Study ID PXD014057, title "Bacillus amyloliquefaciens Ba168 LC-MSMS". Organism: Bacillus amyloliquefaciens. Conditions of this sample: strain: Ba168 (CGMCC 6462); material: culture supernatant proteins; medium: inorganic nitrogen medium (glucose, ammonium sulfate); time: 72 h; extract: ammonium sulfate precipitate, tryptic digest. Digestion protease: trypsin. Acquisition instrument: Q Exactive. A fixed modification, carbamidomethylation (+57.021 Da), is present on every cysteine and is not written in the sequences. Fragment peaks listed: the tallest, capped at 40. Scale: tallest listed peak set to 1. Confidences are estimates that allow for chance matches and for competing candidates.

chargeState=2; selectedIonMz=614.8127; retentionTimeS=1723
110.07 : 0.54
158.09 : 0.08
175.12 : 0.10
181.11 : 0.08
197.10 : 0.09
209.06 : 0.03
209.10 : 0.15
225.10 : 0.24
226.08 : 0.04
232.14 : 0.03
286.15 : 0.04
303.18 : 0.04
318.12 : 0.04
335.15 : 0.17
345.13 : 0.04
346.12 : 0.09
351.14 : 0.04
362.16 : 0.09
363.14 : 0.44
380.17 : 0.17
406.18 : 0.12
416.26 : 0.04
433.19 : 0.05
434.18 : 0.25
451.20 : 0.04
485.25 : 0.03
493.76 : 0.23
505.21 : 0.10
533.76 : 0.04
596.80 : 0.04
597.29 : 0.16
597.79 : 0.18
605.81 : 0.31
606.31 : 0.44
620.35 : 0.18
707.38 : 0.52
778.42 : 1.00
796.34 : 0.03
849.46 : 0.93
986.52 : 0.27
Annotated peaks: 175.12 -> y1; 232.14 -> y2; 303.18 -> y3; 416.26 -> y4; 620.35 -> y6; 707.38 -> y7; 778.42 -> y8; 849.46 -> y9; 986.52 -> y10; 493.76 -> y10^2+; 380.17 -> b3; 451.20 -> b4; 158.09 -> y1-NH3; 286.15 -> y3-NH3; 485.25 -> y10-NH3^2+; 225.10 -> b2-H2O; 226.08 -> b2-NH3; 362.16 -> b3-H2O; 363.14 -> b3-NH3; 433.19 -> b4-H2O; 434.18 -> b4-NH3; 505.21 -> b5-NH3; 796.34 -> b8-NH3; 605.81 -> precursor-H2O^2+; 606.31 -> precursor-NH3^2+; 181.11 -> internal HA-CO; 209.10 -> internal HA; 110.07 -> imm(H)
Candidates, best first:
1) QNHAASGFLAGR: very high
Modified residues: none | Molecular formula: C52H81N19O16 | Calculated monoisotopic mass: 1227.6109 Da | Explained intensity: 86% | Source protein: PQQ-binding-like beta-propeller repeat protein (PV946_07980, A0AAP4DIN9) | Species: Bacillus amyloliquefaciens | Order taken from the database: Q1-N2, G7-F8